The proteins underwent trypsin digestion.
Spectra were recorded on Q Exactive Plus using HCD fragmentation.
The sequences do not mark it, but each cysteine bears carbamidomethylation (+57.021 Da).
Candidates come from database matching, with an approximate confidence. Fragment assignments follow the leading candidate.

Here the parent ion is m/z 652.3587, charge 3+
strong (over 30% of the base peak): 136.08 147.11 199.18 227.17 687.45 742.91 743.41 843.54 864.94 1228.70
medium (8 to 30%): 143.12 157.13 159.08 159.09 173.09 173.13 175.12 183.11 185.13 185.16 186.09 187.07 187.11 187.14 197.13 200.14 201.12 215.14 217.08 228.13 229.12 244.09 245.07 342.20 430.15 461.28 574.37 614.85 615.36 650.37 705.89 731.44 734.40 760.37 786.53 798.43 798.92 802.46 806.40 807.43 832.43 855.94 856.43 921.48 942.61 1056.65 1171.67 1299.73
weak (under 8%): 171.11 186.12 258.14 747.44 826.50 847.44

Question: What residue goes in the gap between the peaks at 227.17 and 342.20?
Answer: Gap 115.03: aspartate (D), residue mass 115.03.

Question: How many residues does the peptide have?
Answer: Residue count: 19.

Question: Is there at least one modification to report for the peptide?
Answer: No, there is none to report.

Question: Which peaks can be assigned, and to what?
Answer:
* 147.11 = y1
* 159.08 = internal GT
* 186.09 = internal GQ
* 187.07 = internal EG
* 199.18 = a2
* 201.12 = internal LD-CO
* 217.08 = internal DE-CO
* 227.17 = b2
* 229.12 = internal LD
* 244.09 = internal AGD
* 245.07 = internal DE
* 342.20 = b3
* 430.15 = internal DEGQ
* 461.28 = y4
* 574.37 = y5
* 614.85 = y12++
* 650.37 = y13++
* 687.45 = y6
* 705.89 = y14-NH3++
* 734.40 = y15-NH3++
* 742.91 = y15++
* 743.41 = y15++ isotope
* 798.43 = y16-H2O++
* 798.92 = y16-NH3++
* 807.43 = y16++
* 843.54 = y8
* 855.94 = y17-H2O++
* 856.43 = y17-NH3++
* 864.94 = y17++
* 921.48 = y18++
* 942.61 = y9
* 1056.65 = y10
* 1171.67 = y11
* 1228.70 = y12
* 1299.73 = y13

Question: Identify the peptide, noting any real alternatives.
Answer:
1) LLDEGQAGDNVGVLLRGTK | 99%

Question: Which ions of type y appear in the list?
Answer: y1, y4, y5, y6, y8, y9, y10, y11, y12, y13, y15, y16, y17 and y18.